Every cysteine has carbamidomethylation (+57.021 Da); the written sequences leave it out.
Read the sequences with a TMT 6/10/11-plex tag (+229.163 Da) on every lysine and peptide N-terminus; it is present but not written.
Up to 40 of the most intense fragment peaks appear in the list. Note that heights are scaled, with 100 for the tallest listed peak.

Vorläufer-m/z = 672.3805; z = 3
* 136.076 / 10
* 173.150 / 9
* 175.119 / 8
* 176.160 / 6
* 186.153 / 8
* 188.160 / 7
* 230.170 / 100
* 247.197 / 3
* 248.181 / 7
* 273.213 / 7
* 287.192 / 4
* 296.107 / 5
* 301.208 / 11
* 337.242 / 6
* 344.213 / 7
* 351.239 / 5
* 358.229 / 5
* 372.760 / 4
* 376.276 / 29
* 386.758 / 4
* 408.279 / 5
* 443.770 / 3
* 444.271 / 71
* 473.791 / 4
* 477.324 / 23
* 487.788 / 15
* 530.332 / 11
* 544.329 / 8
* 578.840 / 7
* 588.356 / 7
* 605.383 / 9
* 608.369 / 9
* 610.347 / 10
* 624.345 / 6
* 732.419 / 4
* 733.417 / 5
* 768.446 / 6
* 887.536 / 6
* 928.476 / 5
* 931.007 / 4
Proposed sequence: NKADSLCYQTK
Match confidence: 99%
Modified residues: only the fixed ones
Share of listed intensity explained: 67%
Bond coverage: 10 of 10
From protein: Chaperone protein dnaK (dnaK, Q4G366)
Protein's organism: Emiliania huxleyi
Measured neutral mass: 2014.120 Da
Order not shown by the fragments: none
Identified fragments:
ion	m/z
imm(Y)	136.076
tag ion	230.170
b1	344.213
b2²⁺	351.239
y1	376.276
b3²⁺	386.758
b4²⁺	444.271
y2	477.324
b5²⁺	487.788
b6²⁺	544.329
y3-NH3	588.356
y3	605.383
b7²⁺	624.345
y4	768.446
b4	887.536
y5	928.476

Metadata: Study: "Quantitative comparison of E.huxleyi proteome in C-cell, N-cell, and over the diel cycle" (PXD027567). The sample was prepared from Emiliania huxleyi. The digesting enzyme was trypsin. These are HCD spectra acquired on Q Exactive HF.